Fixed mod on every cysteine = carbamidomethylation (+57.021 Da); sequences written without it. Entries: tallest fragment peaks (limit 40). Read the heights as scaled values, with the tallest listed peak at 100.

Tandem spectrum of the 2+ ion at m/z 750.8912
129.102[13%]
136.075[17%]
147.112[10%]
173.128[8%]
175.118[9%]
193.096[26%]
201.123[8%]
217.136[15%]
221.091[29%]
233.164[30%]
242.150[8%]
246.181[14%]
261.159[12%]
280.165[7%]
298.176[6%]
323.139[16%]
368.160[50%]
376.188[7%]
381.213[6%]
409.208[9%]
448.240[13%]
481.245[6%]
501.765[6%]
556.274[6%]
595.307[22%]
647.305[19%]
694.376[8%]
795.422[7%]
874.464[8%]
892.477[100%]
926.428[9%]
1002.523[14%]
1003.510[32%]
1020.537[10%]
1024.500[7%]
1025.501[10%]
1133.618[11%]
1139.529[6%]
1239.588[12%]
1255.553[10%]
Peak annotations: y1 at 147.112, y2 at 246.181, y4 at 448.240, y5 at 595.307, y6 at 694.376, y7 at 795.422, y8 at 892.477, y9 at 1020.537, y10 at 1133.618, b2 at 221.091, b3 at 368.160, b4 at 481.245, y1-H2O at 129.102, y8-H2O at 874.464, y9-H2O at 1002.523, y9-NH3 at 1003.510, y9-H2O^2 at 501.765, a2 at 193.096, internal TV-CO at 173.128, internal TV at 201.123, internal FL-CO at 233.164, internal LQ at 242.150, internal FL at 261.159, internal PTV-H2O at 280.165, internal PTV at 298.176, internal PTVFSD at 647.305, immonium Y at 136.075
Candidates:
#1 GYFLQPTVFSDVK (99%)
Mods: none
Monoisotopic mass: 1499.7660 Da
Matched intensity: 80%
Backbone bonds with an ion: 10 of 12

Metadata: Sample conditions: organism: Dichocoenia stokesii; material: coral nubbin (tissue with skeleton). Peptides were generated by digestion with trypsin. The instrument in this experiment was Orbitrap Fusion Lumos.